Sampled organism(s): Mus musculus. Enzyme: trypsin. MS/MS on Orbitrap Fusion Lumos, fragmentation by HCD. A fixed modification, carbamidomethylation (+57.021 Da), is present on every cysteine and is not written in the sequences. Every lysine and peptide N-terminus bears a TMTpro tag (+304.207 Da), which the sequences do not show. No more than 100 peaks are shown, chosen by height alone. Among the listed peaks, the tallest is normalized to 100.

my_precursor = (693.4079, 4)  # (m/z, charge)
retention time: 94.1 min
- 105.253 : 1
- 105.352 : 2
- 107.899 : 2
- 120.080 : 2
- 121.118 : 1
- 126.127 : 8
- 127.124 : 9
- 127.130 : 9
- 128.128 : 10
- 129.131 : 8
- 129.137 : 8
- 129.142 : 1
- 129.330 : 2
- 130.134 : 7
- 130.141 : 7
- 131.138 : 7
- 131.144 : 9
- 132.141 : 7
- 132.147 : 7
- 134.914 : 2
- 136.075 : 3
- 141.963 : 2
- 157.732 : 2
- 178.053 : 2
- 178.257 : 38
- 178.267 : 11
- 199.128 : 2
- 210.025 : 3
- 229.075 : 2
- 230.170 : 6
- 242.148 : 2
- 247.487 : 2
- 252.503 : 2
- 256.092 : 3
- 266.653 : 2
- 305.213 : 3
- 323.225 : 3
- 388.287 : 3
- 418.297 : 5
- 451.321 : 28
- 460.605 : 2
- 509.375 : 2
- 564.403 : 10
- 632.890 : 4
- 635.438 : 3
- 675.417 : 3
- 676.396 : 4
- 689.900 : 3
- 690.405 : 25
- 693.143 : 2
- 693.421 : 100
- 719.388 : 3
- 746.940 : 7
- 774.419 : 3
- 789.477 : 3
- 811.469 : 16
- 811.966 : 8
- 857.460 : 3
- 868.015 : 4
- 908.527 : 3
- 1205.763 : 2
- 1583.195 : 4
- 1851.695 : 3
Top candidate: LEGDLKDLELQADSAIK
Confidence in the match: very strong, 99%
Alternative assignments: none in contention
Modifications: only the fixed ones | Chemical formula: C104[13C]21H211N23[15N]6O39 | Theoretical neutral mass: 2769.5946 Da | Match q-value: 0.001 | Taxon: Mus musculus | Observed mass: 2769.602 Da | Order taken from the database: E2-D4, L5-K6, A12-S14
Fragment ions: 451.321 y1, 564.403 y2, 635.438 y3, 908.527 y6, 418.297 b1, 719.388 b4, 632.890 b6++, 690.405 b7++, 746.940 b8++, 811.469 b9++, 868.015 b10++, 242.148 internal-LQ, 305.213 tag ion, 126.127 reporter, 127.124 reporter, 127.130 reporter, 128.128 reporter, 129.131 reporter, 129.137 reporter, 129.142 reporter, 130.134 reporter, 130.141 reporter, 131.138 reporter, 131.144 reporter, 132.141 reporter, 132.147 reporter, 811.966 b9++ M+1